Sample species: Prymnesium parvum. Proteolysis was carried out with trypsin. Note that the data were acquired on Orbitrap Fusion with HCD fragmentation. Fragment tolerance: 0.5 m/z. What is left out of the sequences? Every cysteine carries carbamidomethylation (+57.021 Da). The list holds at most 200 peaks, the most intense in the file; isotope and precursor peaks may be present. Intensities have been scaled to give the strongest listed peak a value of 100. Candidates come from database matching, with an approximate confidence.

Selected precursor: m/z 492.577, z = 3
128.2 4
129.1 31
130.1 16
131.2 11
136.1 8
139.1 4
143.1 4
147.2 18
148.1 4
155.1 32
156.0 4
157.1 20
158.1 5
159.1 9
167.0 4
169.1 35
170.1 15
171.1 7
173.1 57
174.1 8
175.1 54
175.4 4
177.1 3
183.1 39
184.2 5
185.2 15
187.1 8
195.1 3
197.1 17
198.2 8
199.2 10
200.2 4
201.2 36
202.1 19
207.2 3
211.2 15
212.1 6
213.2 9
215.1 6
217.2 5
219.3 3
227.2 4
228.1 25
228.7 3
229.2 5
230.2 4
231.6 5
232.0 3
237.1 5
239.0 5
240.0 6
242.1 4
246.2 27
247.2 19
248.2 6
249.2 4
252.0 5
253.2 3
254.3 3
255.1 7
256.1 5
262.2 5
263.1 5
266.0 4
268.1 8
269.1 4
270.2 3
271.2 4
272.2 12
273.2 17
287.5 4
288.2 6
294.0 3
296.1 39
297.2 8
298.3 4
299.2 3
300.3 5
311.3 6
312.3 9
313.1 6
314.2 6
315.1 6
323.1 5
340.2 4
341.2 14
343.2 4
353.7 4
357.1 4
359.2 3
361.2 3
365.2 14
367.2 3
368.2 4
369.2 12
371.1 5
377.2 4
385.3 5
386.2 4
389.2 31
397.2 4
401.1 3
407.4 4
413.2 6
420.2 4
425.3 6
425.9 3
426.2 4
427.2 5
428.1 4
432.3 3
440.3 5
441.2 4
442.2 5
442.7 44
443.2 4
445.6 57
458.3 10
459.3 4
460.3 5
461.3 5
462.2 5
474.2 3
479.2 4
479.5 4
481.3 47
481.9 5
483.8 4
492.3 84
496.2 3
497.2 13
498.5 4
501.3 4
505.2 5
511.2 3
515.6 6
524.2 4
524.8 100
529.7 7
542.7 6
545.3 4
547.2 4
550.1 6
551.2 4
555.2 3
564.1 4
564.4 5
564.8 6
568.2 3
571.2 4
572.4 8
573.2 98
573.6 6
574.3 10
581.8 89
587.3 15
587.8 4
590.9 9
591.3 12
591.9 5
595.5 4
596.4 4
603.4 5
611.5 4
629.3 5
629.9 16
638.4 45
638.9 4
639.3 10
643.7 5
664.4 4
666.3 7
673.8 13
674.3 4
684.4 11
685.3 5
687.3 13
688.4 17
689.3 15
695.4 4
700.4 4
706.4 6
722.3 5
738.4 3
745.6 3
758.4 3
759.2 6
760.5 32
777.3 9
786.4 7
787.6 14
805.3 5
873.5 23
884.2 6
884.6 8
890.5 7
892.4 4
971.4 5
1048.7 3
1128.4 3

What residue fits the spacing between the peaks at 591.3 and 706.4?
Observed 115.1, residue mass 115.0, matched to aspartate (D).

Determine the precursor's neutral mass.
1474.709 Da = 3 × (m/z − 1.00728).

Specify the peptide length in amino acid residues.
It contains 13 residues.

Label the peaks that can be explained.
175.1 (y1 +R); 462.2 (y3 +MR); 591.3 (y4 +E); 706.4 (y5 +D); 777.3 (y6 +A); 389.2 (y6^2); 890.5 (y7 +L); 445.6 (y7^2); 481.3 (y8^2 +A); 524.8 (y9^2 +S); 581.8 (y10^2 +N); 638.4 (y11^2 +L); 673.8 (y12^2 +A); 201.2 (b2 +EA); 573.2 (b11^2); 157.1 (y1-H2O); 688.4 (y5-H2O); 183.1 (b2-H2O); 497.2 (b5-H2O); 341.2 (b7-H2O^2); 173.1 (a2); 296.1 (b3-H2O or y4^2)

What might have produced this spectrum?
EALNSALADEMRR (firm)

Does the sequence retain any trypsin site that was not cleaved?
1, namely after R12.

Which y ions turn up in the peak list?
y1, y3, y4, y5, y6, y7, y8, y9, y10, y11 and y12.

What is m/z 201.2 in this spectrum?
m/z 201.2 corresponds to b2, i.e. the first 2 residues (EA), charge 1+.